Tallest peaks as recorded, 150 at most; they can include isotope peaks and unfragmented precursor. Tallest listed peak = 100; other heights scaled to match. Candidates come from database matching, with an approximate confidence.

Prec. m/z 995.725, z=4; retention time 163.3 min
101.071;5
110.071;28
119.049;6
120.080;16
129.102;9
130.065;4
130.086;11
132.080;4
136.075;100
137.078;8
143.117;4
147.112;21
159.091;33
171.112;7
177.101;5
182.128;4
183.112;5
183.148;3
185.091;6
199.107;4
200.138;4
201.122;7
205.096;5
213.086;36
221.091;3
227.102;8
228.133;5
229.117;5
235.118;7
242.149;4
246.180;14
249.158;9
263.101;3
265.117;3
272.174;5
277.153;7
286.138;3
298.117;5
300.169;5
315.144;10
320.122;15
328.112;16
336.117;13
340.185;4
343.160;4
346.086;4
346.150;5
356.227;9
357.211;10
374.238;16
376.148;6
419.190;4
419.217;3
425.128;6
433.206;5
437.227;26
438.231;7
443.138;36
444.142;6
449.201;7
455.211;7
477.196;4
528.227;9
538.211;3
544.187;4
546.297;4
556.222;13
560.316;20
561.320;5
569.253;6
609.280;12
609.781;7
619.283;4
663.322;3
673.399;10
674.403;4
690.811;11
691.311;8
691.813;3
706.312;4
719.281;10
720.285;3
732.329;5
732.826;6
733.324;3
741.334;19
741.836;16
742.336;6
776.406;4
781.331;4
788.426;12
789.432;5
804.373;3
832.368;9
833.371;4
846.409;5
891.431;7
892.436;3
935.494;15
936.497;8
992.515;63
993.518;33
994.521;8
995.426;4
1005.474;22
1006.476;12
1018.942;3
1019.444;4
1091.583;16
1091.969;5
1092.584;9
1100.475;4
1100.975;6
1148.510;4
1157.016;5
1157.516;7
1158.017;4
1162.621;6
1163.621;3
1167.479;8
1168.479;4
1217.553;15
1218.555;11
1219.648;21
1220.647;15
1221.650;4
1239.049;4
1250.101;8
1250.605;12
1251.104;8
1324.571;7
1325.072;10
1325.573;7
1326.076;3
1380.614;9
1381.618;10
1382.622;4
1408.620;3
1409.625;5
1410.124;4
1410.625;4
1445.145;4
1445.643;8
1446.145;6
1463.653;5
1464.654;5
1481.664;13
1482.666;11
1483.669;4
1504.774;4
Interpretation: WIHPEIDNPDYTPDDDLYLYGDIGAVGFDLWQVK (confidence 0.99)
Modifications: none; Formula: C186H259N41O57; Monoisotopic mass: 3978.8629 Da; Bonds covered: 25 of 33; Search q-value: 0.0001; Order taken from the database: W1-I2, P4-E5, P9-D10, P13-L17, G21-D22
Assignments:
101.071 → Imm-Q
110.071 → Imm-H
120.080 → Imm-F
129.102 → y1-H2O
130.086 → y1-NH3
136.075 → Imm-Y
137.078 → Imm-Y 13C
143.117 → internal-IG-CO
147.112 → y1
159.091 → Imm-W
171.112 → internal-IG
177.101 → internal-GF-CO
185.091 → internal-PD-CO
199.107 → internal-TP
200.138 → internal-QV-CO
201.122 → internal-ID-CO
205.096 → internal-GF
213.086 → internal-PD
221.091 → internal-YG
227.102 → internal-PE
228.133 → internal-QV
229.117 → internal-ID
235.118 → internal-HP
242.149 → internal-IGA
246.180 → y2
249.158 → internal-LY-CO
263.101 → internal-FD
265.117 → internal-YT
272.174 → a2
277.153 → internal-LY
286.138 → internal-GDI
300.169 → b2
315.144 → internal-WQ
320.122 → internal-GFD
328.112 → internal-PDD
336.117 → internal-YGD
340.185 → internal-PEI
343.160 → internal-IDN
346.086 → internal-DDD
356.227 → y3-H2O
357.211 → y3-NH3
374.238 → y3
376.148 → internal-PDY
419.190 → internal-VGFD
419.217 → b3-H2O
433.206 → internal-GFDL
437.227 → b3
438.231 → b3 13C
443.138 → internal-PDDD
444.142 → internal-PDDD 13C
449.201 → internal-LYGD
455.211 → internal-PEID
477.196 → internal-PDYT
546.297 → y9++
556.222 → internal-PDDDL
560.316 → y4
561.320 → y4 13C
569.253 → internal-PEIDN
609.280 → b10++
609.781 → b10++ 13C
663.322 → b5
673.399 → y5
674.403 → y5 13C
690.811 → b11++
691.311 → b11++ 13C
691.813 → b11++ 13C2
719.281 → internal-PDDDLY
720.285 → internal-PDDDLY 13C
732.329 → b12-H2O++
732.826 → b12-NH3++
733.324 → b12-NH3++ 13C
741.334 → b12++
741.836 → b12++ 13C
742.336 → b12++ 13C2
776.406 → b6
788.426 → y6
789.432 → y6 13C
891.431 → b7
892.436 → b7 13C
935.494 → y7
936.497 → y7 13C
992.515 → y8
993.518 → y8 13C
994.521 → y8 13C2
1005.474 → b8
1006.476 → b8 13C
1018.942 → b17++
1019.444 → b17++ 13C
1091.583 → y9
1091.969 → b18-NH3++
1092.584 → y9 13C
1100.475 → b18++
1100.975 → b18++ 13C
1148.510 → b19-NH3++
1157.016 → b19++
1157.516 → b19++ 13C
1158.017 → b19++ 13C2
1162.621 → y10
1163.621 → y10 13C
1217.553 → b10
1218.555 → b10 13C
1219.648 → y11
1220.647 → y11 13C
1221.650 → y11 13C2
1250.101 → y22++
1250.605 → y22++ 13C
1251.104 → y22++ 13C2
1324.571 → b22++
1325.072 → b22++ 13C
1325.573 → b22++ 13C2
1326.076 → b22++ 13C3
1380.614 → b11
1381.618 → b11 13C
1382.622 → b11 13C2
1409.625 → b24++
1410.124 → b24++ 13C
1410.625 → b24++ 13C2
1445.145 → b25++
1445.643 → b25++ 13C
1446.145 → b25++ 13C2
1463.653 → b12-H2O
1464.654 → b12-H2O 13C
1481.664 → b12
1482.666 → b12 13C
1483.669 → b12 13C2
1504.774 → y14

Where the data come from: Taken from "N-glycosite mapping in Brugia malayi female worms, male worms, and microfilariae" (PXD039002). Sample organism: Brugia malayi. The study maps N-linked glycosylation sites across the proteome of the filarial parasite Brugia malayi at three host stages: adult female worms, adult male worms and microfilariae. Tryptic peptides were deglycosylated with PNGase F in 18O water, either without enrichment (total) or after Fbs1-GYR enrichment of N-glycopeptides. Each stage sample was a pooled lysate analysed in technical triplicate. Recorded for this sample: material: whole worms; time: adult male; treatment: PNGase F deglycosylation in 18O water; extract: total tryptic peptides (no enrichment). Enzyme: trypsin. Source instrument: Q Exactive.